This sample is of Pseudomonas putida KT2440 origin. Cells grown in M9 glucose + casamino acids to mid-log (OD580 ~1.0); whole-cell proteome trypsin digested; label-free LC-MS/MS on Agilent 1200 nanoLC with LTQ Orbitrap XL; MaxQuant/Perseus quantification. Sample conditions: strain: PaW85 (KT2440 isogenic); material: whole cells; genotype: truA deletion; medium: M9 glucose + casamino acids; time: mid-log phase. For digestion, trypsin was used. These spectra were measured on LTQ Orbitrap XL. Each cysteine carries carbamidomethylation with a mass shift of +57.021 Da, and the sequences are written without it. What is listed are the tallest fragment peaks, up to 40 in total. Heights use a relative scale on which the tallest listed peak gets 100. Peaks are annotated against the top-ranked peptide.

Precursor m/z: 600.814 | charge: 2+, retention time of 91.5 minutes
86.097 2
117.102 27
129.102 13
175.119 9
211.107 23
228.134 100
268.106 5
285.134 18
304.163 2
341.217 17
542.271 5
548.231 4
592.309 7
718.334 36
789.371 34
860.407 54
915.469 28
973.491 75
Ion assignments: 175.12 y1 +R, 304.16 y2 +E, 548.23 y4 +DE, 718.33 y6 +GI, 789.37 y7 +A, 860.41 y8 +A, 973.49 y9 +L, 228.13 b2 +VQ, 341.22 b3 +L, 542.27 y10-H2O++, 211.11 b2-NH3, 86.10 imm. L/I
Top candidate: VQLAAGIDEER
Confidence: confident
Other possibilities: n/a
Calculated mass: 1199.6146 Da; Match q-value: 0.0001; Protein's organism: Pseudomonas putida